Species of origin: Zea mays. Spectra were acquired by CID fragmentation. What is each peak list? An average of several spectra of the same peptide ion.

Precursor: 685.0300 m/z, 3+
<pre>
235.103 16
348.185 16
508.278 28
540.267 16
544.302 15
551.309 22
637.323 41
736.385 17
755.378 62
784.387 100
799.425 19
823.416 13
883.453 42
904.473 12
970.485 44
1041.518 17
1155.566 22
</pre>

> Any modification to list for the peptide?
Negative.

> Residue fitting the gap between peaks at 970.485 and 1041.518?
Observed difference: 71.033. Matching residue: alanine (A). Residue mass: 71.037.

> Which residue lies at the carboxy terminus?
R, arginine.

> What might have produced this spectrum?
SFLPVPSAVNASVFESFVR
Reliability: confident

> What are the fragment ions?
235.103 b2
348.185 b3
508.278 y4
540.267 internal-PSAVNA
544.302 b5
551.309 internal-PVPSAV
637.323 y5
755.378 y14 2+
784.387 y6
799.425 b8
883.453 y7
970.485 y8
1041.518 y9
1155.566 y10

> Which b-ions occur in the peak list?
b2, b3, b5 and b8.

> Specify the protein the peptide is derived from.
Methionine S-methyltransferase (MMT1, Q8W519), residues 712 to 730.

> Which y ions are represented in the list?
y4, y5, y6, y7, y8, y9, y10 and y14.

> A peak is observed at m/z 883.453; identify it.
m/z 883.453: y7, the last 7 residues (VFESFVR), charge 1+.